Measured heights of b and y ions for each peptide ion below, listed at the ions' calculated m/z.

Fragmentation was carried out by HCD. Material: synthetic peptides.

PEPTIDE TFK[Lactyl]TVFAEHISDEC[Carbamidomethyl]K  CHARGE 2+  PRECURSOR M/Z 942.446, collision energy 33
147.113	18	y1
249.123	19	b2
449.239	100	b3
550.287	29	b4
649.356	6	b5
1133.563	8	b9
1246.647	7	b10
1448.706	6	b12

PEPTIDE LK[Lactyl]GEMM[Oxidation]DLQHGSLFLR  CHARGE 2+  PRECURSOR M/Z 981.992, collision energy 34
175.119	41	y1
288.203	14	y2
314.207	49	b2
371.229	27	b3
435.271	22	y3
500.271	14	b4
535.809	2	y9 2+
548.355	11	y4
593.322	1	y10 2+
631.312	4	b5
635.388	15	y5
666.840	2	y11 2+
692.409	91	y6
732.360	5	y12 2+
778.347	2	b6
796.882	2	y13 2+
825.392	10	y14 2+
829.468	100	y7
893.374	5	b7
925.450	8	y15 2+
957.526	54	y8
1006.458	3	b8
1070.611	57	y9
1185.637	48	y10
1271.576	3	b10
1332.673	6	y11
1463.713	6	y12
1649.777	15	y14
1675.782	2	b14

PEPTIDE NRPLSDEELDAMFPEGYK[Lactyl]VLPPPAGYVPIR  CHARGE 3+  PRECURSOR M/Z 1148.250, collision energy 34
175.119	5	y1
271.151	2	b2
288.203	1	y2
385.256	6	y3
436.753	4	y8 2+
471.220	1	b8 2+
481.288	1	b4
484.324	2	y4
485.279	14	y9 2+
527.762	1	b9 2+
533.806	11	y10 2+
585.275	1	b10 2+
620.794	3	b11 2+
683.347	6	b6
704.409	3	y6
775.446	2	y7
812.390	2	b7
872.499	9	y8
941.432	4	b8
969.552	12	y9
982.938	1	b17 2+
1054.516	3	b9
1066.604	100	y10
1169.543	11	b10
1179.688	21	y11
1240.580	6	b11
1278.757	11	y12
1371.621	11	b12
1478.873	3	y13
1518.689	19	b13
1744.785	2	b15
1801.806	1	b16
1925.053	2	y17
1964.870	2	b17

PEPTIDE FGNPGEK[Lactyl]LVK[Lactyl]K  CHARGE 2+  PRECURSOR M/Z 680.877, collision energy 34
147.113	13	y1
205.097	25	b2
319.140	18	b3
347.229	39	y2
446.297	14	y3
521.811	100	y8 2+
559.381	15	y4
578.832	2	y9 2+
759.497	16	y5
802.373	2	b7
888.540	9	y6
915.457	2	b8
945.562	25	y7
1042.614	67	y8
1156.657	3	y9
1213.679	5	y10

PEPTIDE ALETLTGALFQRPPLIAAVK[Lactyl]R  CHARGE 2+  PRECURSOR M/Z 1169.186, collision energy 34
175.119	67	y1
185.128	22	b2
314.171	15	b3
375.235	13	y2
415.219	15	b4
616.378	12	y5
729.462	9	y6
757.409	12	b8
870.493	9	b9
939.599	7	y8
1012.604	26	y18 2+
1036.651	100	y9
1301.721	22	b12
1793.032	21	b17

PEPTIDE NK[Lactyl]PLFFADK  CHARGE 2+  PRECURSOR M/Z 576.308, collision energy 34
147.113	7	y1
262.140	10	y2
315.166	45	b2
333.177	11	y3
370.703	1	y6 2+
412.219	2	b3
419.229	4	y7 2+
480.245	21	y4
519.287	2	y8 2+
627.314	23	y5
740.398	11	y6
819.440	4	b6
837.451	100	y7
1037.567	1	y8

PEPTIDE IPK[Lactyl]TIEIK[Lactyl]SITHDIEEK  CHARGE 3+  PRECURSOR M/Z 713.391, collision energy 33
147.113	56	y1
211.144	34	b2
276.155	48	y2
385.688	15	y6 2+
405.198	18	y3
411.260	45	b3
436.211	24	y7 2+
512.308	21	b4
518.282	26	y4
534.321	5	b8 2+
633.309	36	y5
636.328	25	y10 2+
692.870	15	y11 2+
753.432	5	b12 2+
754.435	61	b6
770.368	48	y6
810.946	23	b13 2+
813.933	25	y13 2+
864.457	46	y14 2+
867.519	7	b7
871.416	100	y7
932.009	12	b15 2+
964.515	47	y15 2+
984.500	38	y8
1013.041	31	y16 2+
1067.635	6	b8
1071.532	99	y9
1271.648	48	y10
1384.732	21	y11
1513.774	19	y12
1626.859	8	y13
1727.906	9	y14

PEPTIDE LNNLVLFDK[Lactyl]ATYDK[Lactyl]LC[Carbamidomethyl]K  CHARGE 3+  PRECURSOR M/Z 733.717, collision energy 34
147.113	52	y1
228.134	90	b2
342.177	100	b3
455.261	41	b4
554.330	37	b5
667.414	12	b6
1129.625	8	b9

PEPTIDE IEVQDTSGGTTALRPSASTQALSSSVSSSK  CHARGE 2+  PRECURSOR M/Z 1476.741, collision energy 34
147.113	8	y1
234.145	26	y2
243.134	67	b2
321.177	43	y3
342.202	24	b3
408.209	100	y4
470.261	6	b4
507.277	23	y5
594.309	38	y6
681.341	37	y7
768.373	65	y8
881.457	25	y9
952.495	19	y10
1036.516	6	b21 2+
1080.553	11	y11
1184.601	35	y25 2+
1268.633	7	y13
1306.144	17	y27 2+
1355.678	19	y28 2+
1429.728	26	b14
1523.755	17	y16
1679.856	11	y17

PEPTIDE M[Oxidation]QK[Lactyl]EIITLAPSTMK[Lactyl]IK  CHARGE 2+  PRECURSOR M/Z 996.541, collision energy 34
147.113	26	y1
260.197	12	y2
460.313	22	y3
591.353	10	y4
758.936	6	y13 2+
876.486	100	y7
947.523	60	y8
1045.560	8	b8
1060.607	29	y9

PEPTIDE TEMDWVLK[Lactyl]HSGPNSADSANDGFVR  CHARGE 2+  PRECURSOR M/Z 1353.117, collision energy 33
175.119	50	y1
231.098	29	b2
477.165	36	b4
478.277	100	y4
865.416	25	y8
1406.630	20	y14